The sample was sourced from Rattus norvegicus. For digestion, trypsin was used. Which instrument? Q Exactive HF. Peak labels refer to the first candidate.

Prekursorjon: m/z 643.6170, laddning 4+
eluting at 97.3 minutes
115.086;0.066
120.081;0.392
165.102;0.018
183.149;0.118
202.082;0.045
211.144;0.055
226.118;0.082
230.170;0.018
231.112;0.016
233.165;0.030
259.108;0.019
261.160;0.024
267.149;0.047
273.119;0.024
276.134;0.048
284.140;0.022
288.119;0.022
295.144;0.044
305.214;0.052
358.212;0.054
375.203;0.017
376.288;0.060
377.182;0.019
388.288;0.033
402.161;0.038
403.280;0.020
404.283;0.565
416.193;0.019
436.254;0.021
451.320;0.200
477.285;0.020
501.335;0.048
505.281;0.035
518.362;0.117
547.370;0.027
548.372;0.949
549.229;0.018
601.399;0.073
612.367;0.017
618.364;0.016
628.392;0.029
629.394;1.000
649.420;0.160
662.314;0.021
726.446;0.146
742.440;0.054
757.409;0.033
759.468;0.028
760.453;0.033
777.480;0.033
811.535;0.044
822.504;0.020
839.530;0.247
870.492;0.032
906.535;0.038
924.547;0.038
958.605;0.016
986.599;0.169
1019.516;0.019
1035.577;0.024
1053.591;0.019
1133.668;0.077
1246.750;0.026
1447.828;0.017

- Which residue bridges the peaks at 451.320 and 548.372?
  The residue matching the gap of 97.052 is proline (P), residue mass 97.053.

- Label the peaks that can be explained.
  120.08 is imm(F) | 183.15 is int. PL-CO | 202.08 is int. NS | 211.14 is int. PL | 226.12 is int. PQ | 233.17 is int. LF-CO | 261.16 is int. LF | 267.15 is int. FF-CO | 273.12 is int. NSA | 276.13 is int. FQ | 288.12 is int. SAE | 295.14 is int. FF | 305.21 is whole tag | 358.21 is int. PLF | 375.20 is int. FIN | 376.29 is a1 | 377.18 is int. FQT | 402.16 is int. NSAE | 404.28 is b1 | 436.25 is int. PQPL | 451.32 is y1 | 501.34 is b2 | 505.28 is int. PLFF | 548.37 is y2 | 601.40 is a3 | 612.37 is b3-NH3 | 618.36 is int. PLFFI | 629.39 is b3 | 649.42 is y3 | 726.45 is b4 | 759.47 is y4-H2O | 760.45 is y4-NH3 | 777.48 is y4 | 811.54 is a5 | 822.50 is b5-NH3 | 839.53 is b5 | 906.54 is y5-H2O | 924.55 is y5 | 958.61 is a6 | 986.60 is b6 | 1035.58 is y6-H2O | 1053.59 is y6 | 1133.67 is b7 | 1246.75 is b8 | 1447.83 is b10

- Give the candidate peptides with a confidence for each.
  [TMTpro]-VPQPLFFINSAEFQTPK[TMTpro]
Reliability: 99%

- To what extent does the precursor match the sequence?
  Error -0.2 ppm vs. calculated m/z 643.6171.

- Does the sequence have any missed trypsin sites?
  There are none.

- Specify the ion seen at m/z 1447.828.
  For m/z 1447.828, the assignment is b10: the first 10 residues (VPQPLFFINS), charge 1+.

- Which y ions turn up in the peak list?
  y1, y2, y3, y4, y5 and y6.